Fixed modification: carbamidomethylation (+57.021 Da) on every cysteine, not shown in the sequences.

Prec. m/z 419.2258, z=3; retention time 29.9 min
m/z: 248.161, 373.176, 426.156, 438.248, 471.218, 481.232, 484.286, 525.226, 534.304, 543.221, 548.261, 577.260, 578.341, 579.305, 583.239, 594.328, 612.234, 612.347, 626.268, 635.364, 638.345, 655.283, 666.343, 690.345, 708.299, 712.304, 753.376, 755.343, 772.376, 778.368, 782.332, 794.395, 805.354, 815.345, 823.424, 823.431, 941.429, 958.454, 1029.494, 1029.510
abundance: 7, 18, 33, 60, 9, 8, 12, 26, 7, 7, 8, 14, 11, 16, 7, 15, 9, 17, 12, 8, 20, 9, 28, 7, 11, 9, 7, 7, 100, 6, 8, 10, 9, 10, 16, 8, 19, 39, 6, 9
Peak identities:
248.161  y2 +TK
612.347  y5 +QHV
958.454  y7 +WC
1029.494  y8 +A
484.286  b4
772.376  b6 +CQ
594.328  y5-18
941.429  y7-17
471.218  y7-17(2+)
755.343  b6-17
426.156  internal CQH
525.226  internal CQHV
612.234  internal WCQH
Suggested sequence: LLAWCQHVTK
How sure: very high, 99%
Formula: C57H90N16O14S
Intensity explained: 47%
Bonds covered: 6 of 9
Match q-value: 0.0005
Residues the ladder does not order: H7-V8, T9-K10

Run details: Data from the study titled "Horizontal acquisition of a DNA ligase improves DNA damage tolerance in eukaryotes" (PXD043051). Derived from Adineta vaga. Cleaved with trypsin. Recorded on timsTOF Pro.